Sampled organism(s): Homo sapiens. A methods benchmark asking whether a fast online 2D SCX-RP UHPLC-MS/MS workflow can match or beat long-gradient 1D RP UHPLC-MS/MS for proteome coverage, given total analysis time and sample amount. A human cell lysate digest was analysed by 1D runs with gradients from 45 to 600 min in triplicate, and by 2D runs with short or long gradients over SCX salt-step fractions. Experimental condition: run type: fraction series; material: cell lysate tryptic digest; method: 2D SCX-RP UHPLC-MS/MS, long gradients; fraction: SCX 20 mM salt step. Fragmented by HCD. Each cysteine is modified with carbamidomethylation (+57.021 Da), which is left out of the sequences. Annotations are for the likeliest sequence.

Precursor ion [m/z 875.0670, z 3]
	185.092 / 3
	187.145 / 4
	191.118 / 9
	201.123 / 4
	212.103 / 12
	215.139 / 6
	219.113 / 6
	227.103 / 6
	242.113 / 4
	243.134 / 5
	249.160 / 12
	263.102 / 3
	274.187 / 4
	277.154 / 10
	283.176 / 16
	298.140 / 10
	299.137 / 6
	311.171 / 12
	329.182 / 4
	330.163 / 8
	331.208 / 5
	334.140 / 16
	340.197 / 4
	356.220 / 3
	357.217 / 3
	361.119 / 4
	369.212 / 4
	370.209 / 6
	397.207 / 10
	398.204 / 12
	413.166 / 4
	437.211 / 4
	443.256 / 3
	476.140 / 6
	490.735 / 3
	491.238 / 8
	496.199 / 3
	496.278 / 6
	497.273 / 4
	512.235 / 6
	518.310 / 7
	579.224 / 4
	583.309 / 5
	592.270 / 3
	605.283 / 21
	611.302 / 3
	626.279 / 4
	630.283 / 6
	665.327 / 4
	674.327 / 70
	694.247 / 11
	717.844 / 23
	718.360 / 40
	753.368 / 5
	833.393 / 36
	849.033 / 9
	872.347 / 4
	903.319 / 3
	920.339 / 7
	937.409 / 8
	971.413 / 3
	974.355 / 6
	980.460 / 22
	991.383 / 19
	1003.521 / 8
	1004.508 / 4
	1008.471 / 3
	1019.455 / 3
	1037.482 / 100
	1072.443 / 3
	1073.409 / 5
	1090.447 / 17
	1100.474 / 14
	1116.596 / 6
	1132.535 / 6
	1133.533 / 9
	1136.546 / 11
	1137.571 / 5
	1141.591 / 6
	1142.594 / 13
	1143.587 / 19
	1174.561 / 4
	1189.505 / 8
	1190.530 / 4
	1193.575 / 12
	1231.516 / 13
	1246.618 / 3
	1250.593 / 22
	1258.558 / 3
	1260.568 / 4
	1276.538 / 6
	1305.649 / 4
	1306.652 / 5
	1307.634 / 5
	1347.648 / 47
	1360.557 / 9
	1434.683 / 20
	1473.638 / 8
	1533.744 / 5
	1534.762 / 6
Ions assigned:
  185.092 internal SP
  191.118 a2+
  212.103 internal PGG
  219.113 b2+
  227.103 internal PE
  242.113 internal SPG
  263.102 internal FD
  274.187 y2+
  298.140 internal PEA
  299.137 internal SPGG
  311.171 internal PGGV
  331.208 y3+
  334.140 b3+
  361.119 internal DMN
  397.207 internal PEAV
  413.166 internal DPEA
  490.735 y8++
  491.238 y4+
  496.278 internal PEAVV
  579.224 b5+
  583.309 internal PEAVVS
  605.283 y5+
  665.327 y13-H2O++
  674.327 y13++
  694.247 b6+
  717.844 y14++
  718.360 y6+
  833.393 y7+
  903.319 b8-NH3+
  920.339 b8+
  974.355 b9-NH3+
  980.460 y8+
  991.383 b9+
  1037.482 y9+
  1072.443 b10-H2O+
  1090.447 b10+
  1136.546 y10+
  1189.505 b11+
  1193.575 y11+
  1250.593 y12+
  1276.538 b12+
  1347.648 y13+
  1434.683 y14+
  1533.744 y15+
Putative peptide: AFDMNDPEAVVSPGGVGFDINCGVR
Confidence: almost certain, 99%
Modifications: only the fixed ones
Precursor mass error: -1.9 ppm
Matched intensity: 65%
Backbone bonds with an ion: 20 of 24
From protein: RNA-splicing ligase RtcB homolog (RTCB, Q9Y3I0)
Location: 101-125
Neutral mass: 2622.179 Da
Order not fixed by the main ion series: A1-F2, M4-N5, P7-E8, V24-R25